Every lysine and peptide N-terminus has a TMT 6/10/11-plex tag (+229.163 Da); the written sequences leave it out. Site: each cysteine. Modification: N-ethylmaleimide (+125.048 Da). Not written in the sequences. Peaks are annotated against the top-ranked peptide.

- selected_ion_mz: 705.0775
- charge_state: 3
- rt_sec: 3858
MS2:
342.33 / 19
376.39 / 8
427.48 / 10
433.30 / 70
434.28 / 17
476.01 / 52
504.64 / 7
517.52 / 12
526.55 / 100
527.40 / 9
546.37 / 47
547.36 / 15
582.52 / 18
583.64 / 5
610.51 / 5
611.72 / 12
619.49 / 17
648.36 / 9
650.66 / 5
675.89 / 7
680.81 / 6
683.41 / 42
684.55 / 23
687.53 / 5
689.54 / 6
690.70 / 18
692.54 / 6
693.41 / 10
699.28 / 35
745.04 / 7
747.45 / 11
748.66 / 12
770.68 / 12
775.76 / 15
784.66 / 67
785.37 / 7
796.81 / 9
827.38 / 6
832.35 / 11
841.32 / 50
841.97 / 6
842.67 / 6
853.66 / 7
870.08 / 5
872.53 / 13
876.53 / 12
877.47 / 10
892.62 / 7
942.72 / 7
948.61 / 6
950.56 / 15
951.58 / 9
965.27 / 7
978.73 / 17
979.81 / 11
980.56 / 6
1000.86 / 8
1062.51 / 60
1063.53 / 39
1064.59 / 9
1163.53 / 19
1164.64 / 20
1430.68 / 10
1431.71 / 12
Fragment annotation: 376.39 (y1), 433.30 (y2), 546.37 (y3), 683.41 (y4), 342.33 (y4++), 853.66 (y6), 427.48 (y6++), 950.56 (y7), 476.01 (y7++), 526.55 (y8++), 619.49 (y10++), 648.36 (b4), 747.45 (b5), 876.53 (b6), 1062.51 (b8), 1163.53 (b9), 582.52 (b9++), 1430.68 (b12), 784.66 (b13++), 841.32 (b14++), 517.52 (y8-H2O++), 610.51 (y10-H2O++), 699.28 (precursor-H2O+++), 434.28 (y2 isotope), 547.36 (y3 isotope), 684.55 (y4 isotope), 951.58 (y7 isotope), 1063.53 (b8 isotope)
First choice: TGFIVEADTPGIHIGK
How sure: very strong
Modifications: only the fixed ones
Formula: C91[13C]8H159N21[15N]2O27
Matched intensity: 71%
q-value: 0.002
Protein match: Medium-chain specific acyl-CoA dehydrogenase, mitochondrial (Acadm, P45952)
Location: 220-235
Taxon: Mus musculus
Observed mass: 2112.211 Da

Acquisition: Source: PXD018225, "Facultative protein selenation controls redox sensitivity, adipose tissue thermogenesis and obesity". The origin of the sample is Mus musculus. Digested with trypsin. Instrument and fragmentation method: LTQ Orbitrap Velos, CID. Fragments were measured at unit resolution, so match them within 0.5 m/z.